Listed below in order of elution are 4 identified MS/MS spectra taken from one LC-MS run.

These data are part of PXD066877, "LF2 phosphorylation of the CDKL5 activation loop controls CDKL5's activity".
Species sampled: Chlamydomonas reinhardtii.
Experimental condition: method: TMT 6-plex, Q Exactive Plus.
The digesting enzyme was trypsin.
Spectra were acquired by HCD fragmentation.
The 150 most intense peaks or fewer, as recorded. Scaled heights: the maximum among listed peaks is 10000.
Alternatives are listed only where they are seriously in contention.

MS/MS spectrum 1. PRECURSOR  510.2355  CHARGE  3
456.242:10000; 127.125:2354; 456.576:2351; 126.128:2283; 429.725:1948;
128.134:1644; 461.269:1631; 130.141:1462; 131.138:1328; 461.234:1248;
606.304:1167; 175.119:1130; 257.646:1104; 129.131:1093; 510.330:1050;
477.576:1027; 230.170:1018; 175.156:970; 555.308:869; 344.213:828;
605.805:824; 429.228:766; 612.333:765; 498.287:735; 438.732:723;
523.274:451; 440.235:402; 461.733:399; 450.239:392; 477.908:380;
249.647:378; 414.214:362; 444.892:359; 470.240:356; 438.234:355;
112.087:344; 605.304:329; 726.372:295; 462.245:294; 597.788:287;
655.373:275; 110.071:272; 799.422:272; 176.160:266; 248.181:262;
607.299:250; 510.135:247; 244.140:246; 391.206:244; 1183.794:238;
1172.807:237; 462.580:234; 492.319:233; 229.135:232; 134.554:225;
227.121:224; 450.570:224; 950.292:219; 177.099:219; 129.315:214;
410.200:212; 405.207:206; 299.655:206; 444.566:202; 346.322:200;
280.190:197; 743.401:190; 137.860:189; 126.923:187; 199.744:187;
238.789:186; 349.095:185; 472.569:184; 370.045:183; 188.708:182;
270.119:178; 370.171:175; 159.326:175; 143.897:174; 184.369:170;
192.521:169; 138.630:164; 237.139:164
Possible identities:
1. [TMT6plex]-GGPGGGNTM[Oxidation]GRS[Phospho]R, 95%
Protein match: Kinesin motor domain-containing protein (CHLRE_13g586500v5, A0A2K3D0S0) | Protein positions: 589-601 | Residues whose order the peaks leave open: G1-G2, P3-G4, T8-S12
Labelled peaks:
- reporter ion, 127.125
- reporter ion, 126.128
- reporter ion, 128.134
- reporter ion, 130.141
- reporter ion, 131.138
- y1, 175.119
- reporter ion, 129.131
- precursor-H3PO4+++, 477.576
- intact tag, 230.170
- b5, 555.308
- b2, 344.213
- b6, 612.333
- b4, 498.287
- precursor-H3PO4+++ 13C, 477.908
- immonium R-NH3, 112.087
- b7, 726.372
- y2-H3PO4, 244.140
- y4-H3PO4++, 229.135
- y7-H3PO4++, 410.200

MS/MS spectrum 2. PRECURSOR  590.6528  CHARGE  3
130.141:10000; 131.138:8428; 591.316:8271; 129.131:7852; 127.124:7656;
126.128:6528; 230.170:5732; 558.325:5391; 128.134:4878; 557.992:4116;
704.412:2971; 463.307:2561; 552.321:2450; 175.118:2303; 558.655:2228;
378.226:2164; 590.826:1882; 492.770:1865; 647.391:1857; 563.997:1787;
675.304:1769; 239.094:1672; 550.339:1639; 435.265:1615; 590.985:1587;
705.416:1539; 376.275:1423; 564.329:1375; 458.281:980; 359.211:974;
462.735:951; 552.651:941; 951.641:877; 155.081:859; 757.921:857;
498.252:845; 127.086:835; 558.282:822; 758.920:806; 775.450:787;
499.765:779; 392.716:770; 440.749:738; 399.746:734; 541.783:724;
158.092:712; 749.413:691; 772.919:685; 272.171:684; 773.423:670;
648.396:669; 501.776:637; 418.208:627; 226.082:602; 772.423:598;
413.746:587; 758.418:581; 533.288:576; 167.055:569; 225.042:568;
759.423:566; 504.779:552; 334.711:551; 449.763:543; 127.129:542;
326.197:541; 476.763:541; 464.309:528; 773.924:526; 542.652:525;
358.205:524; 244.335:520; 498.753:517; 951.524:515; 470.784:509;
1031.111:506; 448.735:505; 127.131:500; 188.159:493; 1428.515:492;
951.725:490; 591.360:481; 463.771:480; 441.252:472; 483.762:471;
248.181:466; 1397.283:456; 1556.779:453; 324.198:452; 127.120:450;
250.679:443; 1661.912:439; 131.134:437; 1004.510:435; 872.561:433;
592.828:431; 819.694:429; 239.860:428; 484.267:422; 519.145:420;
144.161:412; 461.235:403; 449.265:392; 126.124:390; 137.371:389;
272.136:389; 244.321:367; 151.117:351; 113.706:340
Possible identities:
1. [TMT6plex]-RRGS[Phospho]SAAAGPSSK[TMT6plex], 85%
2. [TMT6plex]-RRGSS[Phospho]AAAGPSSK[TMT6plex], 15%
The doubt is over which residue is modified.
Protein match: Flagellar associated protein (CHLRE_16g654150v5, A0A2K3CT22) | Protein positions: 66-78 | Residues whose order the peaks leave open: R1-A6
Labelled peaks, taking the likeliest candidate:
- reporter ion, 130.141
- reporter ion, 131.138
- reporter ion, 129.131
- reporter ion, 127.124
- reporter ion, 126.128
- intact tag, 230.170
- precursor-H3PO4+++ 13C, 558.325
- reporter ion, 128.134
- precursor-H3PO4+++, 557.992
- y5, 704.412
- y2, 463.307
- precursor-H3PO4+++ 13C2, 558.655
- b5-H3PO4++, 378.226
- y4, 647.391
- y3, 550.339
- y5 13C, 705.416
- y1, 376.275
- b6++, 462.735
- b7++, 498.252
- y6, 775.450
- y4 13C, 648.396
- b5-H2O++, 418.208
- b6-H3PO4++, 413.746
- b4-H3PO4++, 334.711
- reporter ion, 127.129
- y2 13C, 464.309
- b7++ 13C, 498.753
- reporter ion, 127.131
- y4++, 324.198
- reporter ion, 127.120
- reporter ion, 131.134
- b7-H3PO4++, 449.265
- reporter ion, 126.124

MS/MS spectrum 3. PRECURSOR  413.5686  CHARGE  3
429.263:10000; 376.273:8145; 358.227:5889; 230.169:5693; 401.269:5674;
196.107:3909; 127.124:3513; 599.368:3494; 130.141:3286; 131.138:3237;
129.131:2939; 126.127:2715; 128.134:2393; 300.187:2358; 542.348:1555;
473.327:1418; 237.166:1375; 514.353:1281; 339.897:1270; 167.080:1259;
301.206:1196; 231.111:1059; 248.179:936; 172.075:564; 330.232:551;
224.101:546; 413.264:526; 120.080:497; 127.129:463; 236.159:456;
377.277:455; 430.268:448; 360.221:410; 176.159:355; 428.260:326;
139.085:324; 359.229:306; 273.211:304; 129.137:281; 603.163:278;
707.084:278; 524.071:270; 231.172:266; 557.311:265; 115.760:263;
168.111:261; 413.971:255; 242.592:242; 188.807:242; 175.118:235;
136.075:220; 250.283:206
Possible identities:
1. [TMT6plex]-AGALGS[Phospho]PK[TMT6plex], 99%
Protein match: PPM-type phosphatase domain-containing protein (CHLRE_08g358616v5, A0A2K3DGC8) | Protein positions: 337-344 | Residues whose order the peaks leave open: none
Labelled peaks:
- b3, 429.263
- y1, 376.273
- b2, 358.227
- intact tag, 230.169
- a3, 401.269
- reporter ion, 127.124
- b5, 599.368
- reporter ion, 130.141
- reporter ion, 131.138
- reporter ion, 129.131
- reporter ion, 126.127
- reporter ion, 128.134
- y4-H3PO4++, 300.187
- b4, 542.348
- y2, 473.327
- y2++, 237.166
- a4, 514.353
- b1, 301.206
- a2, 330.232
- reporter ion, 127.129
- y1 13C, 377.277
- b3 13C, 430.268
- b2 13C, 359.229
- a1, 273.211
- reporter ion, 129.137
- intact tag 13C, 231.172

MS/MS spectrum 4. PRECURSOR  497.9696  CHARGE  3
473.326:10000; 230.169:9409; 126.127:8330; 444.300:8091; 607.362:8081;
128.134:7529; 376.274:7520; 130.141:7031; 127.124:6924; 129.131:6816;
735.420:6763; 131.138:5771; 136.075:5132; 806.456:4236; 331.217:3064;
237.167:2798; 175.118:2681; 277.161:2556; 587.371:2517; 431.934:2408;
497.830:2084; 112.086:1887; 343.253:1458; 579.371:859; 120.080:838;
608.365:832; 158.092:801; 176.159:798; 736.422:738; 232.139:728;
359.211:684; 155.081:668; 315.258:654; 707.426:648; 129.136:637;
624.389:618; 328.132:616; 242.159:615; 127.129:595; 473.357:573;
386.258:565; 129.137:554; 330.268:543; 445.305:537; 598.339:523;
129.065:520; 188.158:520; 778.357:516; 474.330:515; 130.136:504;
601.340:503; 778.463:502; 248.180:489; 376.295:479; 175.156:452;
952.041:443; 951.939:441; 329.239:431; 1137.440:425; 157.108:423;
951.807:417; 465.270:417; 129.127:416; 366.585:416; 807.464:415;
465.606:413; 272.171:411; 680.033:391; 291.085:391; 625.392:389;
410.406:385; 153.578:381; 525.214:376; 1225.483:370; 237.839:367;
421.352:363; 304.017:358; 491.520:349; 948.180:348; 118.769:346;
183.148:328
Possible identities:
1. [TMT6plex]-TIYQAVNPK[TMT6plex], 99%
Residues whose order the peaks leave open: none
Labelled peaks:
- y2, 473.326
- intact tag, 230.169
- reporter ion, 126.127
- b2, 444.300
- b3, 607.362
- reporter ion, 128.134
- y1, 376.274
- reporter ion, 130.141
- reporter ion, 127.124
- reporter ion, 129.131
- b4, 735.420
- reporter ion, 131.138
- immonium Y, 136.075
- b5, 806.456
- b1, 331.217
- y2++, 237.167
- y3, 587.371
- a3, 579.371
- b3 13C, 608.365
- b4 13C, 736.422
- a4, 707.426
- reporter ion, 129.136
- reporter ion, 127.129
- reporter ion, 129.137
- b2 13C, 445.305
- y2 13C, 474.330
- reporter ion, 130.136
- a5, 778.463
- reporter ion, 129.127
- b5 13C, 807.464